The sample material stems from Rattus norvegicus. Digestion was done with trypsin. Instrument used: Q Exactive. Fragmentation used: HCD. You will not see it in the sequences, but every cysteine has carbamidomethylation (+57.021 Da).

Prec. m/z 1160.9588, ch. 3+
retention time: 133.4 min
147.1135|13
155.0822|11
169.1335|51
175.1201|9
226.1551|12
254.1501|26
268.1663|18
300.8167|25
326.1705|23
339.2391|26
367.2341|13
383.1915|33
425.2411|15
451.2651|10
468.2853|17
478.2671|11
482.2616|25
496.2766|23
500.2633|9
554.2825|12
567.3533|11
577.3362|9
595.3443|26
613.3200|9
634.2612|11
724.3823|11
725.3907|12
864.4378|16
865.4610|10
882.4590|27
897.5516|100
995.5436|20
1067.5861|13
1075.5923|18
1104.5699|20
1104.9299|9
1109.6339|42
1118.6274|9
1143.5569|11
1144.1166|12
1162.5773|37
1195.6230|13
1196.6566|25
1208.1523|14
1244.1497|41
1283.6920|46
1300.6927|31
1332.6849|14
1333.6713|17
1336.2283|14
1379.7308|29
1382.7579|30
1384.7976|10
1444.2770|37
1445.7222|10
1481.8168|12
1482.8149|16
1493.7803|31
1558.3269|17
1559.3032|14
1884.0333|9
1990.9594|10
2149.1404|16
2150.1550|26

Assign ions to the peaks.
147.11,y(1)
897.55,y(8)
1109.63,y(10)
1196.66,y(11)
1283.69,y(12)
1382.76,y(13)
1481.82,y(14)
1208.15,y(23)++
268.17,b(3)
367.23,b(4)
496.28,b(5)
595.34,b(6)
724.38,b(7)
882.46,b(9)
995.54,b(10)
1195.62,b(12)
1332.68,b(13)
478.27,b(5)-H2O
577.34,b(6)-H2O
864.44,b(9)-H2O
339.24,a(4)
468.29,a(5)
567.35,a(6)
254.15,int(GPV)
326.17,int(PVE)
383.19,int(GPVE)
425.24,int(PVEV)
554.28,int(PVEVE)
1482.81,y(14) 13C

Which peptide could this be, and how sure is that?
IGPVEVESALAEHPAVLESAVVSSPDPIRGEVVK
Match probability: 99%
Also possible: none